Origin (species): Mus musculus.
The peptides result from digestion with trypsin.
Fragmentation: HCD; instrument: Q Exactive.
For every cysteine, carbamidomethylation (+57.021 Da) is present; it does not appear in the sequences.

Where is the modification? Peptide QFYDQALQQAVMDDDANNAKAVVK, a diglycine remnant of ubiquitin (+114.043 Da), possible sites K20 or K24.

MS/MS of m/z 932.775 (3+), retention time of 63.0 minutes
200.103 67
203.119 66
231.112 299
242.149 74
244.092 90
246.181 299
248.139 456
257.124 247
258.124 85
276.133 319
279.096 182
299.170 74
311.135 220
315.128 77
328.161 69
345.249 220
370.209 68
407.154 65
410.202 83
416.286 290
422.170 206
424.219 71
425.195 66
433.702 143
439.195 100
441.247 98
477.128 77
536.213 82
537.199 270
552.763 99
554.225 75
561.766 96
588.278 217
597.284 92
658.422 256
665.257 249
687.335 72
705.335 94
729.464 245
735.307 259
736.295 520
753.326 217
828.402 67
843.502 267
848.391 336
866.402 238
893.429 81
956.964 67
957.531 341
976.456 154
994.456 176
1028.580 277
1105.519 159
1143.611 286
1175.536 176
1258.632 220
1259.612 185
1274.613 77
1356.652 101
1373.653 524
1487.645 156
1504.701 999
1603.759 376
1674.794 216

K20 accounts for y2 at 246.181, y3 at 345.249 and y4 at 416.286, which K24 cannot do. Site assignment: K20 (QFYDQALQQAVMDDDANNAK[+114.0429]AVVK).

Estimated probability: 99%
Explained peaks:
200.103 → int QA
242.149 → int LQ
244.092 → int DQ
246.181 → y2
248.139 → a2
257.124 → int QQ
258.124 → b2-H2O
276.133 → b2
279.096 → int YD
299.170 → int QAV
311.135 → int FY
315.128 → int DQA
328.161 → int QQA
345.249 → y3
370.209 → int LQQ
407.154 → int YDQ
416.286 → y4
422.170 → b3-NH3
439.195 → b3
441.247 → int QALQ
477.128 → int MDDD
536.213 → b4-H2O
537.199 → b4-NH3
554.225 → b4
658.422 → y5
665.257 → b5-NH3
687.335 → y12++
729.464 → y6
735.307 → b6-H2O
736.295 → b6-NH3
753.326 → b6
843.502 → y7
848.391 → b7-H2O
866.402 → b7
893.429 → y16-NH3++
956.964 → y17-H2O++
957.531 → y8
976.456 → b8-H2O
994.456 → b8
1028.580 → y9
1143.611 → y10
1175.536 → b10-H2O
1258.632 → y11
1274.613 → b11-H2O
1356.652 → y12-NH3
1373.653 → y12
1504.701 → y13
1603.759 → y14
1674.794 → y15